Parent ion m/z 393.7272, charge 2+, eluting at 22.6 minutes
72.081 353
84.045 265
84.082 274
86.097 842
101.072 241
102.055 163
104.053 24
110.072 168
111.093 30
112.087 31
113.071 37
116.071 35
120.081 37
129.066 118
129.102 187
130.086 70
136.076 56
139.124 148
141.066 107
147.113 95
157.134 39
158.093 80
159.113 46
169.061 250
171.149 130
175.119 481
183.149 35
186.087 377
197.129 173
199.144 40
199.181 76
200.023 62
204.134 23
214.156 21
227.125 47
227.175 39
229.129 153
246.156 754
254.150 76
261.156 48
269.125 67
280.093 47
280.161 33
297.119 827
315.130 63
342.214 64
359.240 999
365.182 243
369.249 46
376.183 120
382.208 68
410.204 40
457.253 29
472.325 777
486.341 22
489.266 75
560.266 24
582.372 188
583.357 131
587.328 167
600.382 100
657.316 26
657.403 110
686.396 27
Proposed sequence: EGQIIAR
Confidence: almost certain
Competing matches: none close
Theoretical neutral mass: 785.4396 Da | Mass error: +0.4 ppm | Bond coverage: 6 of 6 | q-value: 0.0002 | Protein match: Nitrogen fixation protein (FUT82_15470, A0A0B7GZ60) | Residues: 59-65 | Residues the ladder does not order: none
Assigned peaks: 84.045 is immonium E-H2O | 86.097 is immonium L/I | 101.072 is immonium Q | 102.055 is a1 | 112.087 is immonium R-NH3 | 158.093 is y1-NH3 | 169.061 is b2-H2O | 175.119 is y1 | 186.087 is GQ internal | 199.181 is II-CO internal | 227.175 is II internal | 229.129 is y2-NH3 | 246.156 is y2 | 297.119 is b3-H2O | 315.130 is b3 | 342.214 is y3-NH3 | 359.240 is y3 | 410.204 is b4-H2O | 472.325 is y4 | 583.357 is y5-NH3 | 600.382 is y5 | 657.403 is y6

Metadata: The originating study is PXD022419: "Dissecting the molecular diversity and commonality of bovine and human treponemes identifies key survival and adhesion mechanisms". Experimental condition: organism: Treponema phagedenis; material: cell pellet. Cleaved with trypsin. The instrument used was Q Exactive.